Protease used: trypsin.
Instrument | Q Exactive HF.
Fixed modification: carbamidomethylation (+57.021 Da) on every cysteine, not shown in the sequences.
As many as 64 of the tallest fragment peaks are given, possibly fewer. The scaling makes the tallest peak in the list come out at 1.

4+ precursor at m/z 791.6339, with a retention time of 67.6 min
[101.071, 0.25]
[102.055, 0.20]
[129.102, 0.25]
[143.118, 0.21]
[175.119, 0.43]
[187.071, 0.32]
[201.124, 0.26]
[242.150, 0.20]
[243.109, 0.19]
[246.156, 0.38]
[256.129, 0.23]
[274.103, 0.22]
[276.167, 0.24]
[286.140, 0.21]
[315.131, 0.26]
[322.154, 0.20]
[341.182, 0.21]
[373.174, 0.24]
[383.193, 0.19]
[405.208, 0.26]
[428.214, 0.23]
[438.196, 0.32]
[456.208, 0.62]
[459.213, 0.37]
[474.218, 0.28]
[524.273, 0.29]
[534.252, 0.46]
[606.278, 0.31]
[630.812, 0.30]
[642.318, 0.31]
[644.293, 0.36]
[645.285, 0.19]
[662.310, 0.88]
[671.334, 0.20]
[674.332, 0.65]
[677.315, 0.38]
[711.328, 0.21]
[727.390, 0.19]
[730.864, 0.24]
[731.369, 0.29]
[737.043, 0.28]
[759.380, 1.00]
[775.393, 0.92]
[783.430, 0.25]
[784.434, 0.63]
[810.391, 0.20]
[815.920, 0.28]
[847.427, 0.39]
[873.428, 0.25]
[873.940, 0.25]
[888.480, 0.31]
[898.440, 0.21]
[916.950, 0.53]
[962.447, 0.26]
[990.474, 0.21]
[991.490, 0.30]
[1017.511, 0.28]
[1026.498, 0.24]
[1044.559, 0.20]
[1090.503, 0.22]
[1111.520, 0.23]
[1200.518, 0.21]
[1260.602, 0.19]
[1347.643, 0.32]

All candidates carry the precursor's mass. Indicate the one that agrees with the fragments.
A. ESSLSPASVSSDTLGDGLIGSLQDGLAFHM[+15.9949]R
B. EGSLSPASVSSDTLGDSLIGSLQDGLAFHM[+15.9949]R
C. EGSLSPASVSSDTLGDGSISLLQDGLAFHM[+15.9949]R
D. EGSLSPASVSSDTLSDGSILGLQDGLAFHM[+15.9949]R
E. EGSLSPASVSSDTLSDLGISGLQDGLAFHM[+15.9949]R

E: EGSLSPASVSSDTLSDLGISGLQDGLAFHM[+15.9949]R.

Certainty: very high
What each peak is: 759.38: y14(2+), 674.33: y12(2+), 456.21: b5-H2O, 916.95: y17(2+), 175.12: y1, 847.43: y7, 677.32: y5, 459.21: y3, 1347.64: y12, 187.07: b2, 606.28: y4, 642.32: b7, 630.81: y11(2+), 731.37: y13(2+) isotope, 815.92: y15(2+), 474.22: b5, 962.45: y8, 201.12: internal SL, 783.43: y7-CH4SO, 873.43: y16(2+), 101.07: imm(Q), 730.86: y13(2+), 373.17: internal SDLG, 256.13: internal SPA, 274.10: b3, 1090.50: y9, 711.33: b8-H2O, 1200.52: b13-H2O, 286.14: internal DLG, 322.15: y2, 810.39: b9-H2O, 102.06: a1, 242.15: internal LQ, 1260.60: y11